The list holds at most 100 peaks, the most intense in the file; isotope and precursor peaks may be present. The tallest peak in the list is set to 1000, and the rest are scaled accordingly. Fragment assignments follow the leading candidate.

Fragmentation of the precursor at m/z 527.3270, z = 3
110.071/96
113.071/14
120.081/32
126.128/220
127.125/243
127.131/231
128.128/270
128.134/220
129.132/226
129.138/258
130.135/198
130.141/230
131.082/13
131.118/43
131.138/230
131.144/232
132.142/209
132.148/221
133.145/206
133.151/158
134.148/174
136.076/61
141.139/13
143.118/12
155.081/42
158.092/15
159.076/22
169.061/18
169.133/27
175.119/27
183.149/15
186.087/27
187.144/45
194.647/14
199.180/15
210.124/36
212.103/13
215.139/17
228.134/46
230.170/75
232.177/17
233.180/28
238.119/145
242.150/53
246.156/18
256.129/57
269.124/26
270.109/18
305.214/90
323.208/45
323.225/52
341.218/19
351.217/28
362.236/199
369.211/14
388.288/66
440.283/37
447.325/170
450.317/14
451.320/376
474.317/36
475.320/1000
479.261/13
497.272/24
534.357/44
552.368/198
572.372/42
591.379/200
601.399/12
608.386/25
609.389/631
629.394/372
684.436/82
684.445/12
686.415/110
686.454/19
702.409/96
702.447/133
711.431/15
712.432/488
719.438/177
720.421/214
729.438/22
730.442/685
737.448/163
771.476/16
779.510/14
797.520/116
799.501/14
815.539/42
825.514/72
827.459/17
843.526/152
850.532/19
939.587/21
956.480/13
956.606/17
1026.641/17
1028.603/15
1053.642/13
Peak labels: y1+ = 451.32, y2+ = 552.37, y3+ = 609.39, y4+ = 737.45, y5+ = 850.53, b1+ = 362.24, b2+ = 475.32, b3+ = 572.37, b4+ = 629.39, b5+ = 730.44, b6+ = 843.53, b8+ = 1028.60, y2-H2O+ = 534.36, y3-H2O+ = 591.38, y4-H2O+ = 719.44, y4-NH3+ = 720.42, b5-H2O+ = 712.43, b6-H2O+ = 825.51, a2+ = 447.33, a4+ = 601.40, a5+ = 702.45, int GT-CO = 131.08, int PG = 155.08, int QG-CO = 158.09, int GT = 159.08, int QG = 186.09, int TL-CO = 187.14, int TL = 215.14, int PGT-H2O = 238.12, int LQ = 242.15, int PGT = 256.13, int LPGT = 369.21, int PGTLQ = 497.27, cleaved tag = 305.21, reporter = 126.13, reporter = 127.13, reporter = 127.13, reporter = 128.13, reporter = 128.13, reporter = 129.13, reporter = 129.14, reporter = 130.14, reporter = 130.14, reporter = 131.14, reporter = 131.14, reporter = 132.14, reporter = 132.15, reporter = 133.15, reporter = 133.15, reporter = 134.15
Likeliest peptide: [TMTpro]-GLPGTLQGTK[TMTpro]
Conf.: 99%
Mods: a TMTpro tag on the N-terminus and a TMTpro tag on K10
Calculated mass: 1578.9590 Da
Share of listed intensity explained: 85%

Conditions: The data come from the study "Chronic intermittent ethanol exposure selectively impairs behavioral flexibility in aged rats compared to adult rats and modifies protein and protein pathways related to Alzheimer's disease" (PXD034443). The analysed material came from Rattus norvegicus. Sample details: material: hippocampus; time: young adult (8 weeks old at start); tmt mix: ethanol gavage and water gavage rats; fraction: 14. The peptides come from proteins digested with trypsin. Data acquired on Q Exactive HF.